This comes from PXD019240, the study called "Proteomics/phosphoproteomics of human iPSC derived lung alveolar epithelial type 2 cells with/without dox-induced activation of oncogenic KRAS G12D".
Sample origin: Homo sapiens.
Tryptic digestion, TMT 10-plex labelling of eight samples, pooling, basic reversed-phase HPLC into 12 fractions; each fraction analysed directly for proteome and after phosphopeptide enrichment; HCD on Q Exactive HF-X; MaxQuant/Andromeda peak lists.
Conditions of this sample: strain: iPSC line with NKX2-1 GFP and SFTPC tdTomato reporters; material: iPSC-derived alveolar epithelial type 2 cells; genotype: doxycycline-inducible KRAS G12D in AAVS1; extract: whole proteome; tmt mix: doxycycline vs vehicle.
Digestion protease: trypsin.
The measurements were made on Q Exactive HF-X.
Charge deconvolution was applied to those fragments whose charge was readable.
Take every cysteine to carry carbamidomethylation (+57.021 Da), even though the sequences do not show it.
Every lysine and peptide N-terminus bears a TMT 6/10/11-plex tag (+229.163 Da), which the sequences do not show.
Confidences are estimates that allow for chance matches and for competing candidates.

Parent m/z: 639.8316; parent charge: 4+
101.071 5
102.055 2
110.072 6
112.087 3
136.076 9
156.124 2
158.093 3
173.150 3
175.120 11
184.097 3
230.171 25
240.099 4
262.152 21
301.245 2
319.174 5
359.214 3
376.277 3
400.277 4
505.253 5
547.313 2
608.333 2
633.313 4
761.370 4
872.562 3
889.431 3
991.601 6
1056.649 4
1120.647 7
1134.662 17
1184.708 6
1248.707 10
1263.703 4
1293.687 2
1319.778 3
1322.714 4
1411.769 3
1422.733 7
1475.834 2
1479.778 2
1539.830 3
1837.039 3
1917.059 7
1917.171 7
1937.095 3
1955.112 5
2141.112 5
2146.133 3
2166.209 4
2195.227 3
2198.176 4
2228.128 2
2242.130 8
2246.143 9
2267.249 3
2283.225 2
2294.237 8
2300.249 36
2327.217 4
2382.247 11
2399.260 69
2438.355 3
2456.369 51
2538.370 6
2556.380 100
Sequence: VAM(ox)SKEQYQQQQQWGSR
Confidence: 0.99
PTMs: oxidation on M3 | Formula: C104[13C]8H176N30[15N]2O34S | Precursor mass error: +0.6 ppm | Share of listed intensity explained: 26% | Bonds covered: 14 of 16 | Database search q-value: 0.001 | Source protein: Heterogeneous nuclear ribonucleoprotein D0 (HNRNPD, Q14103) | Protein positions: 256-272 | Taxon: Homo sapiens | Observed mass: 2555.297 Da
Interpreted peaks: y1 (175.120), y2 (262.152), y3 (319.174), y4 (505.253), y5 (633.313), y6 (761.370), y7 (889.431), b2 (400.277), b3 (547.313), b5 (991.601), b6 (1120.647), b7 (1248.707), b8 (1411.769), b9 (1539.830), y1-NH3 (158.093), b6-CH4SO (1056.649), b7-CH4SO (1184.708), b9-CH4SO (1475.834), a1 (301.245), immonium Q (101.071), immonium E (102.055), immonium R-NH3 (112.087), immonium Y (136.076), whole tag (230.171)